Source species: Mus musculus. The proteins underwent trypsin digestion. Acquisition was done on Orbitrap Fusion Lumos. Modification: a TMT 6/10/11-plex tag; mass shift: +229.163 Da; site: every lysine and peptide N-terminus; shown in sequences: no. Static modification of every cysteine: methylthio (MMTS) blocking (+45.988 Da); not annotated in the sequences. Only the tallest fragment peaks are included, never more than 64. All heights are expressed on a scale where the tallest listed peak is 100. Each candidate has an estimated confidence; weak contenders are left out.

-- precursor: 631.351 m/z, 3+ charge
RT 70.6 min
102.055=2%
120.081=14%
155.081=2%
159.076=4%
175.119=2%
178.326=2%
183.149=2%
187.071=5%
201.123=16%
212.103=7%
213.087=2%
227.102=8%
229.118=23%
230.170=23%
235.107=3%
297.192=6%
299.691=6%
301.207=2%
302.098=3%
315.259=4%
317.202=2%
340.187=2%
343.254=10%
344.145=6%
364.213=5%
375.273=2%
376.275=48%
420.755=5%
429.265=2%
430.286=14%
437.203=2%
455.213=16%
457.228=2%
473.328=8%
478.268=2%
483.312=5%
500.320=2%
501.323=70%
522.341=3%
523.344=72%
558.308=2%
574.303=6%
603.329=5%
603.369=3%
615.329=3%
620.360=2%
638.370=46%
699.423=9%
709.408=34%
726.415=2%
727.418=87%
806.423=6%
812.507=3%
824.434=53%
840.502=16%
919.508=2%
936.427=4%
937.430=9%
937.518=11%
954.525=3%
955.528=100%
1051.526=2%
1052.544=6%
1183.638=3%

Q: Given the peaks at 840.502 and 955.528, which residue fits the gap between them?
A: The gap equals 115.026 and corresponds to aspartate (D), which has a residue mass of 115.027.

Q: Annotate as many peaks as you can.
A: y1 +K (376.275); y2 +F (523.344); y3 +N(deam) (638.370); y4 +A (709.408); y5 +D (824.434); y6 +I (937.518); y7 +D (1052.544); b1 +L (343.254); b2 +S (430.286); b3 +A (501.323); b5 +PE (727.418); b6 +L (840.502); b7 +D (955.528); b9 +ID (1183.638); y3-H2O (620.360); y5-H2O (806.423); y6-H2O (919.508); b3-H2O (483.312); a1 (315.259); a3 (473.328); a5 (699.423); a6 (812.507); internal-SA (159.076); internal-DA (187.071); internal-LD-CO (201.123); internal-PE (227.102); internal-LD (229.118); internal-DAN(deam) (302.098); internal-PEL (340.187); internal-DID (344.145); internal-PELD (455.213); internal-LDID (457.228); immonium E (102.055); immonium F (120.081); intact tag (230.170)

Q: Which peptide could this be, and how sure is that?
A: LSAPELDIDAN(deam)FK - 99%

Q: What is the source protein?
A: Titin (Ttn, A2ASS6), residues 30141 to 30153.

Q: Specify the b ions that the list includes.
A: b1, b2, b3, b5, b6, b7 and b9.